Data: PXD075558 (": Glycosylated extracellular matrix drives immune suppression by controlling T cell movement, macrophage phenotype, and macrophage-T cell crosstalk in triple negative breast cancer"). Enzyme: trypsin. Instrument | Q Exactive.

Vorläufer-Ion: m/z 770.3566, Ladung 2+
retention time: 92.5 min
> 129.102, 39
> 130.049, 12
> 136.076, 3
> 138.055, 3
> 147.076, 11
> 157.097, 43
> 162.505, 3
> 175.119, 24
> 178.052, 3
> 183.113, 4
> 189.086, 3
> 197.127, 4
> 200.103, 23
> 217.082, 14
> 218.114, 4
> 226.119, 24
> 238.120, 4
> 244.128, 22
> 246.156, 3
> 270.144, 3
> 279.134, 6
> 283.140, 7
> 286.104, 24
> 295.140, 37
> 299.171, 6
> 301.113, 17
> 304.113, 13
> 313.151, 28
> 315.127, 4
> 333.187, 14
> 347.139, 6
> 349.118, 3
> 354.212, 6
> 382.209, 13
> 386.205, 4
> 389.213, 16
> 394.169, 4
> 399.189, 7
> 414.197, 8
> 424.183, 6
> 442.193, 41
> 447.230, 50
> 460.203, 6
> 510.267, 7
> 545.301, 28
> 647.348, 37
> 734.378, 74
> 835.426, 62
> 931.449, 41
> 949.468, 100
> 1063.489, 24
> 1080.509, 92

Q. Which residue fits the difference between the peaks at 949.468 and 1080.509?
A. A difference of 131.041 is observed; it matches methionine (M), residue mass 131.040.

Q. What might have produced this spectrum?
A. [Carbamyl]-LSSEMNTSTVNSAR (confidence 90%)

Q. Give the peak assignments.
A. y1 175.12 | y2 246.16 | y3 333.19 | y4 447.23 | y6 647.35 | y7 734.38 | y8 835.43 | y9 949.47 | y10 1080.51 | b1 157.10 | b2 244.13 | b4 460.20 | y9-H2O 931.45 | y10-NH3 1063.49 | b2-H2O 226.12 | b3-H2O 313.15 | b4-H2O 442.19 | a1 129.10 | TS internal 189.09 | SE internal 217.08 | SSE-H2O internal 286.10 | SSE internal 304.11 | MNT internal 347.14

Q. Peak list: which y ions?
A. y1, y2, y3, y4, y6, y7, y8, y9 and y10.

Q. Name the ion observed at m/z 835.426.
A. That's y8 at m/z 835.426, in other words the last 8 residues (TSTVNSAR), charge 1+.